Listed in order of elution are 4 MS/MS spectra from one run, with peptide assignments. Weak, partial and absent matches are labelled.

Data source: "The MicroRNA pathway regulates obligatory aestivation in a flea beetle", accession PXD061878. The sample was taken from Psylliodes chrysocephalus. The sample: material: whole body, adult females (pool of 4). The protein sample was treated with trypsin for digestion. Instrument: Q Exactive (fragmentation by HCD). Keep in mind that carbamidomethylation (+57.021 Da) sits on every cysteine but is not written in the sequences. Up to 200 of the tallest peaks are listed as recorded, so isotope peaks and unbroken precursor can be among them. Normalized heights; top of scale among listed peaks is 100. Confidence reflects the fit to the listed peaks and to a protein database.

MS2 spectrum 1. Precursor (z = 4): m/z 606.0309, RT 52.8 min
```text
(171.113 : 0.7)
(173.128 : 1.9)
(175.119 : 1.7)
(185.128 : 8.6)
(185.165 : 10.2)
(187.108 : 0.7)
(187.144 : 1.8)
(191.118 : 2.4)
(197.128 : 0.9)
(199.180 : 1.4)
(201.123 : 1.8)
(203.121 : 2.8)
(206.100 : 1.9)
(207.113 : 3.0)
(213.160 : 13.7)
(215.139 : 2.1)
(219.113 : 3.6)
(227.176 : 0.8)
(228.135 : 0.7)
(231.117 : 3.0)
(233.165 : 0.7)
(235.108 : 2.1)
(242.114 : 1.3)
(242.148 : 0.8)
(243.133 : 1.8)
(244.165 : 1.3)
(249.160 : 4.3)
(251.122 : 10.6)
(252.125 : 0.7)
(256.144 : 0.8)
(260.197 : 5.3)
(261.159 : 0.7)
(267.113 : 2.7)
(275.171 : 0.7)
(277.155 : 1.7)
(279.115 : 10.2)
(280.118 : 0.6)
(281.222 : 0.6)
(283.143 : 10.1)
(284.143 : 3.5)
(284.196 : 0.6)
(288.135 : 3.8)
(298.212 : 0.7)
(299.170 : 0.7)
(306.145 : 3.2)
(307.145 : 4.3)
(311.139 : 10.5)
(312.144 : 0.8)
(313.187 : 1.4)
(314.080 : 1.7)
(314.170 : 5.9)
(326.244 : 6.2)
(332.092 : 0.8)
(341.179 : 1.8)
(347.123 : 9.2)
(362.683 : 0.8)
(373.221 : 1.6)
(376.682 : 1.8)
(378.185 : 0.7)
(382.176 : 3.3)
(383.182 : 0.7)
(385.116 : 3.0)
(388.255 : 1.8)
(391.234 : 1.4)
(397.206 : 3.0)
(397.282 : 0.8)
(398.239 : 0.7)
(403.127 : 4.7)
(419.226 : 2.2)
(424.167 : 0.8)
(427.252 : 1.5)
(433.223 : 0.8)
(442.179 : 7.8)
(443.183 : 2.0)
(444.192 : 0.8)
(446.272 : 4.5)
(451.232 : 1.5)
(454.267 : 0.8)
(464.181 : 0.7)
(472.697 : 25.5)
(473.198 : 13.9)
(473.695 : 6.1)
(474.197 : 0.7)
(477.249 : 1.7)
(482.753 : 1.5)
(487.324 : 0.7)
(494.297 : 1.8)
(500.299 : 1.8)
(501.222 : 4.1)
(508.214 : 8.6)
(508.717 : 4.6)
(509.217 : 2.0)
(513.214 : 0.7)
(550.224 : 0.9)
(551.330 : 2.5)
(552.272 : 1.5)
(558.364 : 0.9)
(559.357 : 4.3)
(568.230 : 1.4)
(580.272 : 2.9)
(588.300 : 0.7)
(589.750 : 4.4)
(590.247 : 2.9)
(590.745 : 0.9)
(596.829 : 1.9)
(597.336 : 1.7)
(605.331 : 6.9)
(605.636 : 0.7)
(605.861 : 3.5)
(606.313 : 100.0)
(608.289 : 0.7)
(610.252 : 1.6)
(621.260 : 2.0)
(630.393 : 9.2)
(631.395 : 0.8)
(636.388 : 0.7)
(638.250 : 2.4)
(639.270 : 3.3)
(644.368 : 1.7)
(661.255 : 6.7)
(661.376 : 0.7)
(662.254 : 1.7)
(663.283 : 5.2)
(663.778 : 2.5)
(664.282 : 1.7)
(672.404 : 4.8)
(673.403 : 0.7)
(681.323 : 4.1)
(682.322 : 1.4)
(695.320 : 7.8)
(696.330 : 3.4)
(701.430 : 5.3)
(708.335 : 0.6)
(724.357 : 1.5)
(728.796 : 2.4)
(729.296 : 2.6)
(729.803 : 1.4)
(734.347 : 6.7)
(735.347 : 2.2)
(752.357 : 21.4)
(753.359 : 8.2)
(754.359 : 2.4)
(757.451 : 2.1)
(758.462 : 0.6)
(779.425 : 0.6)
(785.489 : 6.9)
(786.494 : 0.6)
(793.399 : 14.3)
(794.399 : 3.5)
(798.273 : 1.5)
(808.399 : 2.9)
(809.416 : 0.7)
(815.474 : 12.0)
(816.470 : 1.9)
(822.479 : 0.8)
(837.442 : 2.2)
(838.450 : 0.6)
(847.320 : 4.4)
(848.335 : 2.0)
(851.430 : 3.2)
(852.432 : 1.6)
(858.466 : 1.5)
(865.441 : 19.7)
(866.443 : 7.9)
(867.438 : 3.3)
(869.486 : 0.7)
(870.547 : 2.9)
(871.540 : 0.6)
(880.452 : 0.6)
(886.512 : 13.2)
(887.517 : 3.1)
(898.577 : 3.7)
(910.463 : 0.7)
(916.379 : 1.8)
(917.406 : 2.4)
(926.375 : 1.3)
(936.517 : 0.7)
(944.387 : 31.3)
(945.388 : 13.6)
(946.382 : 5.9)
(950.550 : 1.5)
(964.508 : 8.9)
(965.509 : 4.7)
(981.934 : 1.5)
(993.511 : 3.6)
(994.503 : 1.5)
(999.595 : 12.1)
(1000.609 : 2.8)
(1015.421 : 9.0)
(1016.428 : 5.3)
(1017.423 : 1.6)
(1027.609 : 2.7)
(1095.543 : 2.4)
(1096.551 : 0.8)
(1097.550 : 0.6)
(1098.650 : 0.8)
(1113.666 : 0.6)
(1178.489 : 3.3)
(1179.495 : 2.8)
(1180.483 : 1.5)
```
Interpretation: IAEHETALVMFYAPWCGHCK with an M+1 precursor
Confidence in the match: 99%
Calculated mass: 2419.0912 Da
Backbone bonds with an ion: 16 of 19
Protein's organism: Psylliodes chrysocephalus
Peaks accounted for: b2 at 185.128, ALV internal at 284.196, y2 at 307.145, b3 at 314.170, b7(2+) at 376.682, VMF internal at 378.185, FYA internal at 382.176, FYA internal iso1 at 383.182, y6(2+) at 424.167, b8(2+) at 433.223, MFY internal at 442.179, MFY internal iso1 at 443.183, b4 at 451.232, y7-NH3(2+) at 464.181, y7(2+) at 472.697, y7(2+) iso1 at 473.198, y7(2+) iso2 at 473.695, y7(2+) iso3 at 474.197, b9(2+) at 482.753, y4 at 501.222, y8(2+) at 508.214, y8(2+) iso1 at 508.717, y8(2+) iso2 at 509.217, MFYA internal at 513.214, b5 at 580.272, y9(2+) at 589.750, y9(2+) iso1 at 590.247, y9(2+) iso2 at 590.745, PWCGH internal at 638.250, y5 at 661.255, y5 iso1 at 662.254, y10(2+) at 663.283, b6 at 681.323, b6 iso1 at 682.322, a7 at 724.357, y11(2+) at 728.796, y11(2+) iso1 at 729.296, y11(2+) iso2 at 729.803, b7-H2O at 734.347, b7-H2O iso1 at 735.347, b7 at 752.357, b7 iso1 at 753.359, b7 iso2 at 754.359, a8 at 837.442, a8 iso1 at 838.450, y6 at 847.320, b8 at 865.441, b8 iso1 at 866.443, a9 at 936.517, y7 at 944.387, y7 iso1 at 945.388, b9 at 964.508, b9 iso1 at 965.509, y8 at 1015.421, y8 iso1 at 1016.428, y8 iso2 at 1017.423, b10 at 1095.543, b10 iso1 at 1096.551, b10 iso2 at 1097.550, y9 at 1178.489, y9 iso1 at 1179.495

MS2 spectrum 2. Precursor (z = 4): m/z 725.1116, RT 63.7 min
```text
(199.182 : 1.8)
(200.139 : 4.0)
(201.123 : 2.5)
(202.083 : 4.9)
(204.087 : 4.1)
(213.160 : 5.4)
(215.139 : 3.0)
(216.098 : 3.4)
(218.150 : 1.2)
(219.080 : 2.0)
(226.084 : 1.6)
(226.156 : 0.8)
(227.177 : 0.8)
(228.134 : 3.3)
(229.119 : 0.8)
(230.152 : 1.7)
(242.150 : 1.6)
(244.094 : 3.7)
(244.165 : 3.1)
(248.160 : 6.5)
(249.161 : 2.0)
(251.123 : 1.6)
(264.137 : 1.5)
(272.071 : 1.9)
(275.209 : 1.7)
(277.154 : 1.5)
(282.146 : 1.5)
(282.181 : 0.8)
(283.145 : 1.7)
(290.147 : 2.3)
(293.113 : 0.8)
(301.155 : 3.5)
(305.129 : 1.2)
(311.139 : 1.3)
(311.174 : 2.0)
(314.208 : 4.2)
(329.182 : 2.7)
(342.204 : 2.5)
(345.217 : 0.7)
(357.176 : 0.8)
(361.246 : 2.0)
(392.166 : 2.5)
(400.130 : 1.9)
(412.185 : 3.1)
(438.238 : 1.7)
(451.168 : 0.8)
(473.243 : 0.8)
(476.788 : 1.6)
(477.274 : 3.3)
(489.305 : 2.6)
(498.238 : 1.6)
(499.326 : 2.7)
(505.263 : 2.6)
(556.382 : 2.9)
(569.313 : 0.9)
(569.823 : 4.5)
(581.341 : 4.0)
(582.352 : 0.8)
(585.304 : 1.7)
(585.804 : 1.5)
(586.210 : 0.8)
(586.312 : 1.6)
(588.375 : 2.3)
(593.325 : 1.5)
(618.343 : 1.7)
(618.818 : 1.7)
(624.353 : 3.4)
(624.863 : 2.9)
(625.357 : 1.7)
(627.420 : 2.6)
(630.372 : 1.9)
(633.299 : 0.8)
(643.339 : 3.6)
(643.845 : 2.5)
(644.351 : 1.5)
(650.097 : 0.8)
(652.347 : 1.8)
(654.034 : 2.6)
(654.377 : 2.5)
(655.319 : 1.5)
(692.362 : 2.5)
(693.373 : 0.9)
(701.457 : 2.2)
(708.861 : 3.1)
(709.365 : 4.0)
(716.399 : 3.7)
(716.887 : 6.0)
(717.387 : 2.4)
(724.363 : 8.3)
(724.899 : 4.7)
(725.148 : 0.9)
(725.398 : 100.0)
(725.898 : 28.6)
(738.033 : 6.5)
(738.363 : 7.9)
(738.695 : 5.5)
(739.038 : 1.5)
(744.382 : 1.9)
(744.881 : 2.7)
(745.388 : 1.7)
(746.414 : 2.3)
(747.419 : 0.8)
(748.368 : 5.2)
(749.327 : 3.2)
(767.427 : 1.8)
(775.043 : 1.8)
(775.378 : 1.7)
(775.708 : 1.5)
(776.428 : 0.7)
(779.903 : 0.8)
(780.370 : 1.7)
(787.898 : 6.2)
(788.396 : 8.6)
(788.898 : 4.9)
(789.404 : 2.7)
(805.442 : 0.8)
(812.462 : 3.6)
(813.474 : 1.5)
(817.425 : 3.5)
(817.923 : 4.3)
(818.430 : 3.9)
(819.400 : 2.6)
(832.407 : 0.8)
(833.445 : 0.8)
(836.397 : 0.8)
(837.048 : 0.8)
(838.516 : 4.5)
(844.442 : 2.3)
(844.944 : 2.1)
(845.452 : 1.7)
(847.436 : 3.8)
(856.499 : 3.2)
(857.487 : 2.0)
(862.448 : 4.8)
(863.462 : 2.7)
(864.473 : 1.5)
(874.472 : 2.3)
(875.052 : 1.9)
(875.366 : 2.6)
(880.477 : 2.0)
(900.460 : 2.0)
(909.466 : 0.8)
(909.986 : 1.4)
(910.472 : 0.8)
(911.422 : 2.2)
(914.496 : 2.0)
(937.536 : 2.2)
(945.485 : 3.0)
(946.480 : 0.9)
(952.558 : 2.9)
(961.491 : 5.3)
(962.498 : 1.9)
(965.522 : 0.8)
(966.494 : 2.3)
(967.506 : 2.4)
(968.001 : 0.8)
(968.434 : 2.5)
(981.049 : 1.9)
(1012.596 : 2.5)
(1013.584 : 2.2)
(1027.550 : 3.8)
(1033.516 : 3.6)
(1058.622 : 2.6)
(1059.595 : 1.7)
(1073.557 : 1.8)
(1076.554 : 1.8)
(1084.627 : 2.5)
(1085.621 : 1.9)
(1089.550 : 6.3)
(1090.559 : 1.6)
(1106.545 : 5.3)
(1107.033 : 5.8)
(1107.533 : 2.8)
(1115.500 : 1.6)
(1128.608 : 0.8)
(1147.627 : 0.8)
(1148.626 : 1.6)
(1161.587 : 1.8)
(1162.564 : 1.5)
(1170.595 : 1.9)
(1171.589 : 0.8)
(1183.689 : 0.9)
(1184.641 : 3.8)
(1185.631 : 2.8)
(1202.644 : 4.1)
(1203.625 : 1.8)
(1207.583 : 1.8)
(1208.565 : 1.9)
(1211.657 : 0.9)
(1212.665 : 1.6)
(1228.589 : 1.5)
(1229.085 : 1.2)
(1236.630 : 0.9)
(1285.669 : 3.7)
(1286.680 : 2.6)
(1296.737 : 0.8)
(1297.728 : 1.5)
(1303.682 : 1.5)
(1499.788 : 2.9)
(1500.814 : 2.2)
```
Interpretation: IVEYLQSMN(deam)EISAMTGDGVNDAPALKK with an M+2 precursor
Confidence in the match: 55%
Other contenders: IVEYLQSMNEISAMTGDGVNDAPALKK with an M+3 precursor, 35%
The extra dalton could be deamidation or an isotope peak.
Protein's organism: Psylliodes chrysocephalus
Peaks accounted for for the first candidate: b2 at 213.160, y2 at 275.209, y6(2+) at 314.208, b3 at 342.204, a4 at 477.274, b4 at 505.263, y5 at 556.382, b5 at 618.343, y6 at 627.420, y13(2+) at 643.339, y13(2+) iso1 at 643.845, y13(2+) iso2 at 644.351, y14(2+) at 708.861, y14(2+) iso1 at 709.365, y15(2+) at 744.382, y15(2+) iso1 at 744.881, y15(2+) iso2 at 745.388, b6 at 746.414, b6 iso1 at 747.419, y16(2+) at 787.898, y16(2+) iso1 at 788.396, y16(2+) iso2 at 788.898, y16(2+) iso3 at 789.404, a7 at 805.442, b7 at 833.445, y17(2+) at 844.442, y17(2+) iso1 at 844.944, y17(2+) iso2 at 845.452, y8 at 856.499, y18-NH3(2+) at 900.460, y9-H2O at 937.536, y19(2+) at 966.494, y10 at 1012.596, y12 at 1184.641, b10 at 1208.565, y13 at 1285.669, y13 iso1 at 1286.680

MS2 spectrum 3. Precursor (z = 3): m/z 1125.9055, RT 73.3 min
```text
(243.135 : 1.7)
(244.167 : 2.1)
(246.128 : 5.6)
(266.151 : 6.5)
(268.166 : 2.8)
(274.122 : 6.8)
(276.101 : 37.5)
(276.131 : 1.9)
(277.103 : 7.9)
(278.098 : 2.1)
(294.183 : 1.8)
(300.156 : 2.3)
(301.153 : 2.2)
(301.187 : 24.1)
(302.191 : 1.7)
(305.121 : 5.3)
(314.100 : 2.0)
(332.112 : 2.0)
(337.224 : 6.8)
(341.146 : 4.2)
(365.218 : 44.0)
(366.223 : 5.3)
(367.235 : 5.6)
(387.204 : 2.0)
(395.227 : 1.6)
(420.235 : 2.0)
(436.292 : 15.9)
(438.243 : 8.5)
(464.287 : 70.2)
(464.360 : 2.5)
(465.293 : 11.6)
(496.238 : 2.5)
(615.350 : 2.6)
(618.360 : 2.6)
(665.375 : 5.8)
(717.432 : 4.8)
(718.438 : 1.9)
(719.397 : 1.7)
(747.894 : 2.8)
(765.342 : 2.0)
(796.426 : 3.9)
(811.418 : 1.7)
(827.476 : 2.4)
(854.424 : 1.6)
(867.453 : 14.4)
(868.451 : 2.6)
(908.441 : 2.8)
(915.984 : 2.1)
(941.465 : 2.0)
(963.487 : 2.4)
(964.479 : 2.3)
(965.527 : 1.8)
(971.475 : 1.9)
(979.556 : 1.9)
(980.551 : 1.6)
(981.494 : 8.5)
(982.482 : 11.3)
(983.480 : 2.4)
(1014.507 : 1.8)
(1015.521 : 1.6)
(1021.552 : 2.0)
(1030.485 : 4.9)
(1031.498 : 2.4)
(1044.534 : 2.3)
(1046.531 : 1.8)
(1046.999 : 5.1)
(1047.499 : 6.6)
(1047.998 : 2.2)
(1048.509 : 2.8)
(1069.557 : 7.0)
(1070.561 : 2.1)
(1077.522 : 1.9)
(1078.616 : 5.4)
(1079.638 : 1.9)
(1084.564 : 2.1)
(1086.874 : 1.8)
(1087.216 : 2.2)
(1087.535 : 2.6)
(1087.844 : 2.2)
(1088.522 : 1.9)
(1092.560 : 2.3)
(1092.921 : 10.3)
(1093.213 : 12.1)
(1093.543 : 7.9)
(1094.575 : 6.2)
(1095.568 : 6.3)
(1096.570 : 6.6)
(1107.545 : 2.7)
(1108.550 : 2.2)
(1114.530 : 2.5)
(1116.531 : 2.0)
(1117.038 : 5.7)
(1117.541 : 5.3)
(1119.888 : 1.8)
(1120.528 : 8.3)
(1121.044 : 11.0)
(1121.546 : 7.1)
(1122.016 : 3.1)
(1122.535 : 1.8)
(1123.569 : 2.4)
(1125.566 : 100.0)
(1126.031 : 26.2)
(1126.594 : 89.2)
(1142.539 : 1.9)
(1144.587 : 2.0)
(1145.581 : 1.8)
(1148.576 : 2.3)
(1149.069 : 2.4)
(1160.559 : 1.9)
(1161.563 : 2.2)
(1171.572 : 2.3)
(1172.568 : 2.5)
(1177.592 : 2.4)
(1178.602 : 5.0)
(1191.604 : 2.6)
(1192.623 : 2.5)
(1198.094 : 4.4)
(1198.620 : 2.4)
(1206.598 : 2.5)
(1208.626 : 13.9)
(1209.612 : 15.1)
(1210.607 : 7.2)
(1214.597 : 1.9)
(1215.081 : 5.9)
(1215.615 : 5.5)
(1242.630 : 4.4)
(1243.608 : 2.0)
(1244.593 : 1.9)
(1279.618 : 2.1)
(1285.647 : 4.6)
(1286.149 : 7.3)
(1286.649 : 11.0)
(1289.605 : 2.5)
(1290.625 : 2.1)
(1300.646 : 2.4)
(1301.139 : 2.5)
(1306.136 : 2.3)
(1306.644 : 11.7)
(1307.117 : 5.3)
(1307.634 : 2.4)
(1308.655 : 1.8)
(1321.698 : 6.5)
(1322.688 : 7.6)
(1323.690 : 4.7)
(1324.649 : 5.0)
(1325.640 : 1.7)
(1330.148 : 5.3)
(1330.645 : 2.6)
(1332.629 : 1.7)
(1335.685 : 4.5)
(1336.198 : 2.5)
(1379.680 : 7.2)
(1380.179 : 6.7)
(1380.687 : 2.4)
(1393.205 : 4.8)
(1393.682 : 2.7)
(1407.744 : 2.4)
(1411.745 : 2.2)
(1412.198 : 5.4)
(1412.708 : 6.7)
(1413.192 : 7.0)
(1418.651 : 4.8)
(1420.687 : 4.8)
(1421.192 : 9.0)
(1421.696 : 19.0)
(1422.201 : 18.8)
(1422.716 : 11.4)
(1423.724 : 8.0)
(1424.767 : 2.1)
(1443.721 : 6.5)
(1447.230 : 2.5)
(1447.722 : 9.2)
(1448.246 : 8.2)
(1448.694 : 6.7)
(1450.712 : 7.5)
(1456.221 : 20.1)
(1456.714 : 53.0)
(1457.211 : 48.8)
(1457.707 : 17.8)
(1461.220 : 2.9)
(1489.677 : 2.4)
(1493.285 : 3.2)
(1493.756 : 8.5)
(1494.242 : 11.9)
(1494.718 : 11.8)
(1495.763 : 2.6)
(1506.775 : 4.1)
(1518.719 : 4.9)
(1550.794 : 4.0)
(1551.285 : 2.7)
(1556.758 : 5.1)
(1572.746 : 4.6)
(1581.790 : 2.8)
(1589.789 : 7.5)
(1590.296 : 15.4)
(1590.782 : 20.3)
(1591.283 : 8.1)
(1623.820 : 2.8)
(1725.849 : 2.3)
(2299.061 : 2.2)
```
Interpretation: VPPAVPGVTFLSGGQSEEEATIN(deam)LNAMNLHPGK
Confidence in the match: 70%
Other contenders: VPPAVPGVTFLSGGQSEEEATINLN(deam)AMNLHPGK, 15%
Same sequence; the site is what is uncertain.
Protein's organism: Psylliodes chrysocephalus
Peaks accounted for for the first candidate: PPA internal at 266.151, PAV internal at 268.166, b3 at 294.183, y3 at 301.187, y3 iso1 at 302.191, a4 at 337.224, b4 at 365.218, b4 iso1 at 366.223, y4-H2O at 420.235, a5 at 436.292, y4 at 438.243, b5 at 464.287, b5 iso1 at 465.293, PGVTFL internal at 615.350, b7 at 618.360, y6 at 665.375, b8 at 717.432, b8 iso1 at 718.438, y14(2+) at 747.894, y7 at 796.426, y8 at 867.453, y8 iso1 at 868.451, y17(2+) at 941.465, b10 at 965.527, y9 at 981.494, y20(2+) at 1077.522, b11 at 1078.616, y10 at 1094.575, p-H2O(3+) at 1119.888, y11 at 1209.612, y11 iso1 at 1210.607, y24(2+) at 1279.618, y12 at 1322.688, y12 iso1 at 1323.690, y25(2+) at 1330.148, y25(2+) iso1 at 1330.645, y26(2+) at 1379.680, y26(2+) iso1 at 1380.179, y26(2+) iso2 at 1380.687, b15 at 1407.744, y28-H2O(2+) at 1447.722, y28(2+) at 1456.714, y28(2+) iso1 at 1457.211, y28(2+) iso2 at 1457.707, y31-NH3(2+) at 1581.790, b17 at 1623.820

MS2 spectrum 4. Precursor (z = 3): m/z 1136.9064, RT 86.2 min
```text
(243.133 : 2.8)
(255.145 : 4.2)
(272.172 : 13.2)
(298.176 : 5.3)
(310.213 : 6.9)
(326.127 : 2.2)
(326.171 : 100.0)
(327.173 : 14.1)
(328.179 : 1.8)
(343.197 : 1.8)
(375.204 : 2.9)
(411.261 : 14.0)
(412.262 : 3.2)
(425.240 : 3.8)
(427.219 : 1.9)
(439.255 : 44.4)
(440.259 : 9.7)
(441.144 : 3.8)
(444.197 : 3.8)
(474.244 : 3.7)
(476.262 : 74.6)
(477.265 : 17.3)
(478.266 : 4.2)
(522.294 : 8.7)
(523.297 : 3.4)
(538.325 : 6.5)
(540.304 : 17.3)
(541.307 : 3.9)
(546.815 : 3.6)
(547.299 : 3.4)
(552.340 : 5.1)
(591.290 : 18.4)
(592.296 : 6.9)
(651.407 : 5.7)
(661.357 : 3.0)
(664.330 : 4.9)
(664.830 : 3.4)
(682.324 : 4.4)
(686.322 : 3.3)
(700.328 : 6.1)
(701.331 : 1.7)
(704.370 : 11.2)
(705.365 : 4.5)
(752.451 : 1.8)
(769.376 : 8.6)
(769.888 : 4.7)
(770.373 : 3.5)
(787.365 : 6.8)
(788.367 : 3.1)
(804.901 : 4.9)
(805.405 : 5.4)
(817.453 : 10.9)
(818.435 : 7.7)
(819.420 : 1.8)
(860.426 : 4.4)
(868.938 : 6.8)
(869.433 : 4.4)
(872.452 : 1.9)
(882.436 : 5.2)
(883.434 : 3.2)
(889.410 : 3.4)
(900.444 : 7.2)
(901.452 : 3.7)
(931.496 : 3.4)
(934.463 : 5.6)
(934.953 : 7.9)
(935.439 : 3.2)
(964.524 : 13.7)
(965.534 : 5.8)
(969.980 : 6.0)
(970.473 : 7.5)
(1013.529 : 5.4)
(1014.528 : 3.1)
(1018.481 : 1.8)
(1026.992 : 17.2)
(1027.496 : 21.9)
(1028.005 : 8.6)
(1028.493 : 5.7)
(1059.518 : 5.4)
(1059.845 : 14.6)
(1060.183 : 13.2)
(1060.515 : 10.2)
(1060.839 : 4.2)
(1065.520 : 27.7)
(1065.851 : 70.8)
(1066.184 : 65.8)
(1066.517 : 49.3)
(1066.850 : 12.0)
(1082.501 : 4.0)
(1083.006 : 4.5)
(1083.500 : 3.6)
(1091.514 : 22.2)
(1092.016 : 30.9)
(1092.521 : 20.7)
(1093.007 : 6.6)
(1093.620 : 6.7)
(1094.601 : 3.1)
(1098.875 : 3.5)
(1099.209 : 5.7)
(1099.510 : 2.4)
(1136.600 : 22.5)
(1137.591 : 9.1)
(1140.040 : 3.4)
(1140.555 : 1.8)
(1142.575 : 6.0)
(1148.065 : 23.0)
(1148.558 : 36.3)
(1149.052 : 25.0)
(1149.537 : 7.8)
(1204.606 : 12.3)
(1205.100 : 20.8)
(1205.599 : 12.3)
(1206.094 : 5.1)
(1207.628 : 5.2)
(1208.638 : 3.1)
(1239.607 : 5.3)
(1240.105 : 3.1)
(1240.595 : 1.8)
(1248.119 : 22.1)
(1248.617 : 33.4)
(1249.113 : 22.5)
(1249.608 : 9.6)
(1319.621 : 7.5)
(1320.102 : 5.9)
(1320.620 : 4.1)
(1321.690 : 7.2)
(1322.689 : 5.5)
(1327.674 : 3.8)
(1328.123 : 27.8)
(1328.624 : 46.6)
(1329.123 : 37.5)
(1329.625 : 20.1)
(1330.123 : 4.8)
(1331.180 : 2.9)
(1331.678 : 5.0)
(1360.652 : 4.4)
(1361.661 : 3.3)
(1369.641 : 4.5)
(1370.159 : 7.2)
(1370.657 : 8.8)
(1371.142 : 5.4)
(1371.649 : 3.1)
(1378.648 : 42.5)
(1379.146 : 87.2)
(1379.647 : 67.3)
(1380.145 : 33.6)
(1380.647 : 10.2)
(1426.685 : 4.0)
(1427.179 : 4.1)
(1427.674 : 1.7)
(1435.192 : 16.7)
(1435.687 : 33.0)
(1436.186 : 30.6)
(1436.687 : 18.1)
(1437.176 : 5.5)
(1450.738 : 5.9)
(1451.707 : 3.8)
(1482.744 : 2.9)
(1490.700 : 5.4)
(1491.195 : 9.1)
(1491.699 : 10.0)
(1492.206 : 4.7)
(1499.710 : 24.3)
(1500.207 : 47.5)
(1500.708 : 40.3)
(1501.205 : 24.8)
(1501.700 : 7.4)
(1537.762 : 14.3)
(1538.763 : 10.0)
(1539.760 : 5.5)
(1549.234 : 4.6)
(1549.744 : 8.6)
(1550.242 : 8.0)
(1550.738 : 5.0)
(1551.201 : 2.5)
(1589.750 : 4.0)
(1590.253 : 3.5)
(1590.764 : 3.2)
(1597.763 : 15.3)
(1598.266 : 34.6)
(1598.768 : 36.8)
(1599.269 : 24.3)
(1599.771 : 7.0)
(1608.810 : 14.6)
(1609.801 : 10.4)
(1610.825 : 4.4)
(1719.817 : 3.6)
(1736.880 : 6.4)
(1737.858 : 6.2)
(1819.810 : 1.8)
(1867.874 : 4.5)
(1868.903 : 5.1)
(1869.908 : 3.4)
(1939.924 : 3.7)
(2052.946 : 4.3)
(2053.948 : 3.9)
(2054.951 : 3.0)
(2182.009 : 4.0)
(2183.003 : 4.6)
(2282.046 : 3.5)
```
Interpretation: IVPVEITCSLLENAMQASENDKFLIDGFPR with an M+2 precursor
Confidence in the match: 99%
Calculated mass: 3405.6949 Da
Backbone bonds with an ion: 26 of 29
Protein's organism: Psylliodes chrysocephalus
Peaks accounted for: EI internal at 243.133, y2-NH3 at 255.145, y2 at 272.172, b3 at 310.213, PVE internal at 326.171, PVE internal iso1 at 327.173, PVE internal iso2 at 328.179, VPVE internal at 425.240, PVEI internal at 439.255, PVEI internal iso1 at 440.259, y8-NH3(2+) at 474.244, y4 at 476.262, y4 iso1 at 477.265, y4 iso2 at 478.266, b5 at 538.325, PVEIT internal at 540.304, PVEIT internal iso1 at 541.307, y9(2+) at 546.815, y5 at 591.290, y5 iso1 at 592.296, b6 at 651.407, y11(2+) at 661.357, PVEITC internal at 700.328, PVEITC internal iso1 at 701.331, y6 at 704.370, b7 at 752.451, y13(2+) at 769.376, y14(2+) at 804.901, y14(2+) iso1 at 805.405, y7 at 817.453, y15-NH3(2+) at 860.426, y15(2+) at 868.938, y15(2+) iso1 at 869.433, y16(2+) at 934.463, y8 at 964.524, y8 iso1 at 965.534, y17(2+) at 969.980, y17(2+) iso1 at 970.473, y18-NH3(2+) at 1018.481, y18(2+) at 1026.992, y18(2+) iso1 at 1027.496, y18(2+) iso2 at 1028.005, y28(3+) at 1065.520, y28(3+) iso1 at 1065.851, y28(3+) iso2 at 1066.184, y28(3+) iso3 at 1066.517, y19-H2O(2+) at 1082.501, y19-H2O(2+) iso1 at 1083.006, y19-H2O(2+) iso2 at 1083.500, y19(2+) at 1091.514, y19(2+) iso1 at 1092.016, y19(2+) iso2 at 1092.521, b10-H2O at 1094.601, y20(2+) at 1148.065, y20(2+) iso1 at 1148.558, y20(2+) iso2 at 1149.052, y21(2+) at 1204.606, y21(2+) iso1 at 1205.100, y21(2+) iso2 at 1205.599, y21(2+) iso3 at 1206.094, y10 at 1207.628, y10 iso1 at 1208.638, y22-NH3(2+) at 1239.607, y22-NH3(2+) iso1 at 1240.105, y22(2+) at 1248.119, y22(2+) iso1 at 1248.617, y22(2+) iso2 at 1249.113, y22(2+) iso3 at 1249.608, y23-NH3(2+) at 1319.621, y11 at 1321.690, y11 iso1 at 1322.689, y23(2+) at 1328.123, y23(2+) iso1 at 1328.624, y23(2+) iso2 at 1329.123, y23(2+) iso3 at 1329.625, y24-H2O(2+) at 1369.641, y24(2+) at 1378.648, y24(2+) iso1 at 1379.146, y24(2+) iso2 at 1379.647, y24(2+) iso3 at 1380.145, y25-NH3(2+) at 1426.685, y25-NH3(2+) iso1 at 1427.179, y25-NH3(2+) iso2 at 1427.674, y25(2+) at 1435.192, y25(2+) iso1 at 1435.687, y25(2+) iso2 at 1436.186, y25(2+) iso3 at 1436.687, y12 at 1450.738, y26-H2O(2+) at 1490.700, y26-H2O(2+) iso1 at 1491.195, y26-H2O(2+) iso2 at 1491.699, y26-H2O(2+) iso3 at 1492.206, y26(2+) at 1499.710, y26(2+) iso1 at 1500.207, y26(2+) iso2 at 1500.708, y26(2+) iso3 at 1501.205, y13 at 1537.762, y13 iso1 at 1538.763, y13 iso2 at 1539.760, y27(2+) at 1549.234, y27(2+) iso1 at 1549.744, y27(2+) iso2 at 1550.242, y27(2+) iso3 at 1550.738, y28(2+) at 1597.763, y28(2+) iso1 at 1598.266, y28(2+) iso2 at 1598.768, y28(2+) iso3 at 1599.269, y14 at 1608.810, y14 iso1 at 1609.801, y15-NH3 at 1719.817, y15 at 1736.880, y16 at 1867.874, b18-NH3 at 1939.924, y18 at 2052.946, y18 iso1 at 2053.948, y18 iso2 at 2054.951, y19 at 2182.009, y19 iso1 at 2183.003